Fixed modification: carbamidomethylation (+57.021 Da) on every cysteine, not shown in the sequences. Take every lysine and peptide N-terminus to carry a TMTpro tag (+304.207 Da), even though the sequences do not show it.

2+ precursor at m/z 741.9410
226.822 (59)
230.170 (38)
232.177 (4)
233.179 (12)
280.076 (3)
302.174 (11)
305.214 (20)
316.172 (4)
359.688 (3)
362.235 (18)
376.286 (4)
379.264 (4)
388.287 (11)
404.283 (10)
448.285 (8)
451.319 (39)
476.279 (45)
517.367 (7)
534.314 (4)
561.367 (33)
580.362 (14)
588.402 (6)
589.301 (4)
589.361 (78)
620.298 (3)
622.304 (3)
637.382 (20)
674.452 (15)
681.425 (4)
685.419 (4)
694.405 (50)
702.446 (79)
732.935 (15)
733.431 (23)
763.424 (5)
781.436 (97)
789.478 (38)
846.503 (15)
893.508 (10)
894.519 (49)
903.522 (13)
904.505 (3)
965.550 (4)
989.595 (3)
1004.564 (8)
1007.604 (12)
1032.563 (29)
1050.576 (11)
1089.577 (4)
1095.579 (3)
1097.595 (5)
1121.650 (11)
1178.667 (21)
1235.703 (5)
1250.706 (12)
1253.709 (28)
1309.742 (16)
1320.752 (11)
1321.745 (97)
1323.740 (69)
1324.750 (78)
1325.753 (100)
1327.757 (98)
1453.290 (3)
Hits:
1. GNLLSGGEK [0.99]
Molecular formula: C52[13C]14H113N13[15N]4O20
Precursor mass error: -1.6 ppm
Matched intensity: 49%
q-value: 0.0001
Observed mass: 1481.867 Da
Order not shown by the fragments: none
Interpreted peaks: 781.436 y5; 702.446 b4; 589.361 b3; 694.405 y4; 894.519 y6; 476.279 b2; 451.319 y1; 789.478 b5; 561.367 a3; 1032.563 b8; 733.431 parent-NH3^2; 637.382 y3; 305.214 intact tag; 362.235 b1; 674.452 a4; 846.503 b6; 732.935 parent-H2O^2; 580.362 y2; 903.522 b7; 1007.604 y7; 1121.650 y8; 448.285 a2; 1004.564 a8; 763.424 y5-H2O; 685.419 b4-NH3; 989.595 y7-H2O

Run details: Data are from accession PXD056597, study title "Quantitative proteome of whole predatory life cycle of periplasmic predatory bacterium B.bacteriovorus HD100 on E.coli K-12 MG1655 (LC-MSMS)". The sample analysed here came from Bdellovibrio bacteriovorus HD100. Conditions of this sample: strain: HD100 and K-12 MG1655; material: cell pellet; genotype: wild type; medium: Ca/HEPES buffer. enzyme=trypsin. These spectra were measured on Orbitrap Fusion Lumos.